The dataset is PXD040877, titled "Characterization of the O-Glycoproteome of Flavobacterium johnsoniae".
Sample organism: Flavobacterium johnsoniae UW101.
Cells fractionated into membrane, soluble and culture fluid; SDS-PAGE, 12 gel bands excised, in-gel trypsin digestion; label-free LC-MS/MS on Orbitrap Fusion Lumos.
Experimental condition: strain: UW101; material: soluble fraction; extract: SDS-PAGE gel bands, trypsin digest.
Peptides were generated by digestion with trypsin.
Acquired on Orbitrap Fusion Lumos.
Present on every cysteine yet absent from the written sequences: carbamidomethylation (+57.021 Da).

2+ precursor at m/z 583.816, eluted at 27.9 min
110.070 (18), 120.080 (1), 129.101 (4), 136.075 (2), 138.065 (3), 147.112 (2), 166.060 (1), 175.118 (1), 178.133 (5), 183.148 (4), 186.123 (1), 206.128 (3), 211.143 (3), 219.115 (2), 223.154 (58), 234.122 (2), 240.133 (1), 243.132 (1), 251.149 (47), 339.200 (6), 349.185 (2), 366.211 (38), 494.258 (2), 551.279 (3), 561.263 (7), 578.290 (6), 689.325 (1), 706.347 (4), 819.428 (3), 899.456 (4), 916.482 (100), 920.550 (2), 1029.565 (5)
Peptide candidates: {"HLPIQPDYR[Dimethyl]": 0.85}
Chemical formula: C54H83N15O14
Monoisotopic mass: 1165.6244 Da
Matched intensity: 91%
Bond coverage: 6 of 8
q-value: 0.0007
Labelled peaks: y(2) at 366.211 | y(4) at 578.290 | y(5) at 706.347 | y(6) at 819.428 | y(7) at 916.482 | y(8) at 1029.565 | b(2) at 251.149 | y(1)-NH3 at 186.123 | y(2)-NH3 at 349.185 | y(4)-NH3 at 561.263 | y(5)-NH3 at 689.325 | y(7)-NH3 at 899.456 | a(2) at 223.154 | internal-LP-CO at 183.148 | internal-LP at 211.143 | internal-PIQ at 339.200 | internal-PIQPD at 551.279 | imm H at 110.070 | imm Y at 136.075